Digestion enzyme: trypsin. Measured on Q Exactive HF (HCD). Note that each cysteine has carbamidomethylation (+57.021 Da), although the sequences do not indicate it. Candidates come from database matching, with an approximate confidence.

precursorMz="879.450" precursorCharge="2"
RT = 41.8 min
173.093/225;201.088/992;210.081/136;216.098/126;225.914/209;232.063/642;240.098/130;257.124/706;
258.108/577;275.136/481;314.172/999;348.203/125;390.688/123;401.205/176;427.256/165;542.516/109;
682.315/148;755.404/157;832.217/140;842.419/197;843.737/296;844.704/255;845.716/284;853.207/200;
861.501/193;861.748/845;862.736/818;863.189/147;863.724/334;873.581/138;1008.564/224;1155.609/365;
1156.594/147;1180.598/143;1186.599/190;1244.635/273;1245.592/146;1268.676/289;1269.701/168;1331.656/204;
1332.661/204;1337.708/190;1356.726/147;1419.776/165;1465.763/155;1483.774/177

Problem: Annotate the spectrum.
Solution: y2 +QQ at 275.136; y11 at 1331.656; b2 +AE at 201.088; b3 +I at 314.172; b4 +L at 427.256; b9 at 1008.564; b11 +M(+15.99)L at 1268.676; b13 +SQ at 1483.774; y2-H2O at 257.124; y2-NH3 at 258.108; b12-H2O at 1337.708; b13-CH4SO at 1419.776; b13-H2O at 1465.763; a2 at 173.093; internal PLH at 348.203; y11 13C at 1332.661

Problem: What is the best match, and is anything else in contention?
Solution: AEILSPLHFM(+15.99)LSQQQ (prob. 99%)